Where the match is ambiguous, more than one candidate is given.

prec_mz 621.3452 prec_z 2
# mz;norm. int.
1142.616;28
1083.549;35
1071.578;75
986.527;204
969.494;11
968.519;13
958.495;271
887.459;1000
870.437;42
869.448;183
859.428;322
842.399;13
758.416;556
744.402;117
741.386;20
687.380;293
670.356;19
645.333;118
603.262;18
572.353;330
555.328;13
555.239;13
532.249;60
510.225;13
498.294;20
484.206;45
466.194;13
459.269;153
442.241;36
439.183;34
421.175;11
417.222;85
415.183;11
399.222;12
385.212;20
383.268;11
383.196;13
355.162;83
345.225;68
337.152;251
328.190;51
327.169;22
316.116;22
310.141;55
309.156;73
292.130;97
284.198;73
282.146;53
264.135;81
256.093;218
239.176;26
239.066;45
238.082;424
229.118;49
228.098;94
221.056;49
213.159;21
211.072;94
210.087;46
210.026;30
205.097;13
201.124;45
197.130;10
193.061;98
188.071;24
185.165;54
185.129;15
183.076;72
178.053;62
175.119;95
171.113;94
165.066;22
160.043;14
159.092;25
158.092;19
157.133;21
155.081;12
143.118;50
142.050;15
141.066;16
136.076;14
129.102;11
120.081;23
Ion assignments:
175.119: y1+
417.222: y3+
532.249: y4+
645.333: y5+
744.402: y6+
859.428: y7+
958.495: y8+
1071.578: y9+
1142.616: y10+
171.113: b2+
284.198: b3+
383.268: b4+
498.294: b5+
158.092: y1-NH3+
842.399: y7-NH3+
143.118: a2+
328.190: int IVD
399.222: int AIVD
Peptide: VAIVDVIDQNR
Confidence in the match: confident, 99%
Other possibilities: none
Modified residues: none | Formula: C53H92N16O18 | Error: -1.4 ppm | Explained intensity: 21% | Bond coverage: 9 of 10 | Observed mass: 1240.676 Da | Specificity: one end was not made by the enzyme

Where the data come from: The sample originates from Mus musculus. Proteolysis was carried out with trypsin. These spectra were measured on Orbitrap Fusion Lumos. The peak lists were processed by MaxQuant, which moves fragments of known charge to their 1+ m/z.